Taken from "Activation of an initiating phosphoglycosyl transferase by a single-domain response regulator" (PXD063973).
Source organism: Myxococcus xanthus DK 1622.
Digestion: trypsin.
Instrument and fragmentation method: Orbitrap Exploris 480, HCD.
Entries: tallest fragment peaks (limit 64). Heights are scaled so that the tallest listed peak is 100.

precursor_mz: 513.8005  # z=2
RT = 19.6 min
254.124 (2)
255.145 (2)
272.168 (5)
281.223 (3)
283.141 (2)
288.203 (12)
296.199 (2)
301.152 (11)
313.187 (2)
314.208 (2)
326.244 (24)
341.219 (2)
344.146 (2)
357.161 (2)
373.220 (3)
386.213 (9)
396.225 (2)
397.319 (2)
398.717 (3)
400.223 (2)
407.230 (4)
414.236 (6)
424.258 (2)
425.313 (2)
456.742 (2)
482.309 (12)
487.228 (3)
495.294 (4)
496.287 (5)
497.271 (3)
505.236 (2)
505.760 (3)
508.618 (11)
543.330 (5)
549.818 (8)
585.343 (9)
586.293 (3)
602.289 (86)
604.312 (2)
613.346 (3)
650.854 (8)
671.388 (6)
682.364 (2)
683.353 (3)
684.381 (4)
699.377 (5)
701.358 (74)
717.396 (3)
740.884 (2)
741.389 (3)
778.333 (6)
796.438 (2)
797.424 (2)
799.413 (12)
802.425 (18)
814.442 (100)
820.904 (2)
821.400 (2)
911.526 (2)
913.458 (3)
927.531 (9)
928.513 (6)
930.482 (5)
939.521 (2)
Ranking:
1. VLLVSENRP - very high
PTMs: none
Chemical formula: C45H79N13O14
Intensity explained: 59%
Taxon: Myxococcus xanthus
Precursor neutral mass: 1025.586 Da
Specificity: one end was not made by the enzyme
Residues whose order the peaks leave open: S5-E6
Peak labels: 814.442 -> y7+, 602.289 -> y5+, 701.358 -> y6+, 326.244 -> b3+, 927.531 -> y8+, 386.213 -> y3+, 272.168 -> y2+, 487.228 -> internal-SENR, 398.717 -> y7-H2O++, 683.353 -> y6-H2O+, 397.319 -> a4+, 797.424 -> y7-NH3+, 796.438 -> y7-H2O+, 255.145 -> y2-NH3+, 911.526 -> b8+, 425.313 -> b4+